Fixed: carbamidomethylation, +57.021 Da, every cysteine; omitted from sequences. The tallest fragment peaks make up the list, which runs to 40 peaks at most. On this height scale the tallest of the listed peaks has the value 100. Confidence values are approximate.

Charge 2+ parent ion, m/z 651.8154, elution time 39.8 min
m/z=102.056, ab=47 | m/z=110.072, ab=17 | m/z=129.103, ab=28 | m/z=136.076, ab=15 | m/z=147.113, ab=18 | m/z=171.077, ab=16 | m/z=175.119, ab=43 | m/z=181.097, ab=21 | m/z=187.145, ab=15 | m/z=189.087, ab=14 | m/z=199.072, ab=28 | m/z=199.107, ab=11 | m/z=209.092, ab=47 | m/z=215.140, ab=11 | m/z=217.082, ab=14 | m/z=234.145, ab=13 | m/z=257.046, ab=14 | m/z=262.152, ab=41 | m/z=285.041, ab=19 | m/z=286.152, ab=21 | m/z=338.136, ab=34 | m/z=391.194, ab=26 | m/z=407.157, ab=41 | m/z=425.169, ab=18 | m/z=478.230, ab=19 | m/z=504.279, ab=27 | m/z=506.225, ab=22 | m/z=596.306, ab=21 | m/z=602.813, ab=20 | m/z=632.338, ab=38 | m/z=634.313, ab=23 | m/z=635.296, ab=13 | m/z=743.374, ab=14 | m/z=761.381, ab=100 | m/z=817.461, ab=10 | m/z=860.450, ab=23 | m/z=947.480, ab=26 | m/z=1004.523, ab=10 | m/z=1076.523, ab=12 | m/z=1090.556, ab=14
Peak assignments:
175.119 y1 +R
262.152 y2 +S
391.194 y3 +E
504.279 y4 +L
632.338 y5 +Q
761.381 y6 +E
860.450 y7 +V
947.480 y8 +S
1076.523 y9 +E
743.374 y6-H2O
209.092 b2-H2O
338.136 b3-H2O
425.169 b4-H2O
102.056 a1
199.107 a2
189.087 int. ES-CO
199.072 int. ES-H2O
217.082 int. ES
Candidate: EPESVEQLESR
Assignment confidence: very strong, 99%
Other possibilities: -
Modified residues: none
Explained intensity: 58%
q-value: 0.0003
Protein: Sorting nexin-8 (SNX8, Q9Y5X2)
Position in protein: 365-375
Precursor neutral mass: 1301.616 Da
Residues whose order the peaks leave open: E1-P2

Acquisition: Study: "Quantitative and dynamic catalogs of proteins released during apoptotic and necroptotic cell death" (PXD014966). The biological source of the sample is Homo sapiens. Sample details: time: 7 h; method: label-free. Peptides were generated by digestion with trypsin. Note that fragmentation was by HCD.